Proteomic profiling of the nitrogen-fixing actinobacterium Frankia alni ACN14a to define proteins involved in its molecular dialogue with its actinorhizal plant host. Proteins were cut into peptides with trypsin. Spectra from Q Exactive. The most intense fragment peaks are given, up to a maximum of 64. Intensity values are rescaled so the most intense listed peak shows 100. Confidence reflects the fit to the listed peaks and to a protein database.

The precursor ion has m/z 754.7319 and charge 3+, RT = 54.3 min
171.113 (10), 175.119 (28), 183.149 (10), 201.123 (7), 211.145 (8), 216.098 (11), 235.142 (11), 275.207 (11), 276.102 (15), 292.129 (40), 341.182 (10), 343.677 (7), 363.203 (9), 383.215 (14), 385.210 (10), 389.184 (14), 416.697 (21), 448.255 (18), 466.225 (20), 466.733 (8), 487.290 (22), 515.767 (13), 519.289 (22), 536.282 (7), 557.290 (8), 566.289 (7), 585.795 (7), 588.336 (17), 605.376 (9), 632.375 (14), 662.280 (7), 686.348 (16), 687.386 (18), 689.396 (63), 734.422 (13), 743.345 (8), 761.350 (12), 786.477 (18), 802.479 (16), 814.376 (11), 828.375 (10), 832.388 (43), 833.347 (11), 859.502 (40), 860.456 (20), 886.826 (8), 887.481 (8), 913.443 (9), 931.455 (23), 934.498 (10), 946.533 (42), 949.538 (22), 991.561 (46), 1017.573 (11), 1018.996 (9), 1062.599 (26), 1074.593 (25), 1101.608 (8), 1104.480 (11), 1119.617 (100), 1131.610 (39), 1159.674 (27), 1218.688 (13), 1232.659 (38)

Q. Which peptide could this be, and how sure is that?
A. M[+15.9949]QIADSVAVVTGGASGLGLATATR
Est. probability: 99%
Next best: none in contention

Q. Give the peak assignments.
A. 689.396 y7, 832.388 b8, 946.533 y10, 859.502 y9, 1131.610 y13, 1232.659 y14, 175.119 y1, 1074.593 y12, 931.455 b9, 519.289 y5, 448.255 y4, 802.479 y8, 276.102 b2, 389.184 b3, 632.375 y6, 761.350 b7, 814.376 b8-H2O, 1017.573 y11, 216.098 int(TGG), 171.113 int(VA), 913.443 b9-H2O, 743.345 b7-H2O, 201.123 int(VT), 662.280 b6

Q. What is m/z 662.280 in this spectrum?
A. m/z 662.280 represents b6, namely the first 6 residues (MQIADS), charge 1+.

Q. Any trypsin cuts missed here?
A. No, none.

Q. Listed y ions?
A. y1, y4, y5, y6, y7, y8, y9, y10, y11, y12, y13 and y14.